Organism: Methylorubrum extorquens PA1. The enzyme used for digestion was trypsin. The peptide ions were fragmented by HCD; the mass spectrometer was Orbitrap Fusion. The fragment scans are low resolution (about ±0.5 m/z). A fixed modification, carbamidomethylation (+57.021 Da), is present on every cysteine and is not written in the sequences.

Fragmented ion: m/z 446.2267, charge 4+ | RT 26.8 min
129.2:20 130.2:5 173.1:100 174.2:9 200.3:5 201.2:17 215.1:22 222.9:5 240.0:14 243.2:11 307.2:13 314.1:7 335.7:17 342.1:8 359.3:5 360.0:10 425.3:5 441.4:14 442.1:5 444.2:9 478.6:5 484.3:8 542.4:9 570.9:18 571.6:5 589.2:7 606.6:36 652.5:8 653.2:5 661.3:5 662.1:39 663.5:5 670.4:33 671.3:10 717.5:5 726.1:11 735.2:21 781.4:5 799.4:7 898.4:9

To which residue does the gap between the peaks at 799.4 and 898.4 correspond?
Gap: 99.0 | Match: valine (V) | Residue mass: 99.1

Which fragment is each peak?
307.2 = y(2) +CK | 444.2 = y(3) +H | 670.4 = y(5) +PE | 335.7 = y(5) 2+ | 799.4 = y(6) +E | 898.4 = y(7) +V | 542.4 = y(9) 2+ +GK | 570.9 = y(10) 2+ +G | 606.6 = y(11) 2+ +A | 735.2 = y(13) 2+ +EQ | 201.2 = b(2) +SL | 129.2 = y(1)-H2O | 781.4 = y(6)-H2O | 726.1 = y(13)-H2O 2+ | 425.3 = b(4)-H2O | 173.1 = a(2) | 671.3 = y(5) 13C

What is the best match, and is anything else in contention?
SLIEQAGGKVEPEHCK
Match confidence: high